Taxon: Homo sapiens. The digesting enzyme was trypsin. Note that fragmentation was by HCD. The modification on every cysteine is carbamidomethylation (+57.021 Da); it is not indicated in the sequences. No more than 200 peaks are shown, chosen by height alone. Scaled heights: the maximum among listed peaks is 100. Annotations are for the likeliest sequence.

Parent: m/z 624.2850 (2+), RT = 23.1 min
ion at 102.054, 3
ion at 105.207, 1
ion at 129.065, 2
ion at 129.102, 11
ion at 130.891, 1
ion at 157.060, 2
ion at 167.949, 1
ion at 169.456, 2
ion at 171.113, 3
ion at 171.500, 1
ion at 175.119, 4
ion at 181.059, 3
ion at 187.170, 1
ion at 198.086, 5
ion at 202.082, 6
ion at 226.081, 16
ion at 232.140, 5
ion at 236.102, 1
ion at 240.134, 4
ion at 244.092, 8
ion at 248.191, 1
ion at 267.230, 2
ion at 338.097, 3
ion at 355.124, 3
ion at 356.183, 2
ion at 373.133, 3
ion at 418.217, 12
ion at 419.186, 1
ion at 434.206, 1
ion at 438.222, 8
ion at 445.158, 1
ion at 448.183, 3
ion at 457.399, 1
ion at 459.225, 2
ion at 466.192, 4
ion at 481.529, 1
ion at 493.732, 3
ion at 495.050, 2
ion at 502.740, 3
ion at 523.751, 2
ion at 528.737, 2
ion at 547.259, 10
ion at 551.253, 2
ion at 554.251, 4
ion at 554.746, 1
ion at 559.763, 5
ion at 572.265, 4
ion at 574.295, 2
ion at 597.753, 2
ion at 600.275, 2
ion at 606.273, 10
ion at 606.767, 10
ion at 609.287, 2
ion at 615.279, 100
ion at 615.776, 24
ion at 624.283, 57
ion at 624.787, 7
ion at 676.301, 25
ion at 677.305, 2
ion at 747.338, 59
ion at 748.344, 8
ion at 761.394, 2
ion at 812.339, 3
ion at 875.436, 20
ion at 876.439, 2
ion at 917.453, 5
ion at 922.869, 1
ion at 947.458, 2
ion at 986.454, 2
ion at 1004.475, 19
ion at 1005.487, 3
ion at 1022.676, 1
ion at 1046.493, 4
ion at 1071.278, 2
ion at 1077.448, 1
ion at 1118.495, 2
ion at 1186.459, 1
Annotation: 175.119 [y(1)], 232.140 [y(2)], 418.217 [y(3)], 547.259 [y(4)], 676.301 [y(5)], 747.338 [y(6)], 875.436 [y(7)], 438.222 [y(7)++], 1004.475 [y(8)], 502.740 [y(8)++], 559.763 [y(9)++], 244.092 [b(2)], 373.133 [b(3)], 572.265 [b(5)], 986.454 [y(8)-H2O], 493.732 [y(8)-H2O++], 551.253 [y(9)-NH3++], 226.081 [b(2)-H2O], 355.124 [b(3)-H2O], 554.251 [b(5)-H2O], 812.339 [b(7)-H2O], 102.054 [a(1)], 615.279 [precursor-H2O++], 624.283 [precursor++], 615.776 [precursor-H2O++ 13C], 624.787 [precursor++ 13C], 677.305 [y(5) 13C], 748.344 [y(6) 13C], 876.439 [y(7) 13C]
Rank 1: (+42.01)-SNEKAEEWGR
Probability correct: 99%
Modified residues: acetylation on the N-terminus
Theoretical neutral mass: 1246.5578 Da
Precursor mass error: -1.9 ppm
Matched intensity: 76%
Backbone bonds with an ion: 9 of 9
Source protein: Serum amyloid A-4 protein (SAA4, P35542)
Residues: 104-113
Observed mass: 1246.555 Da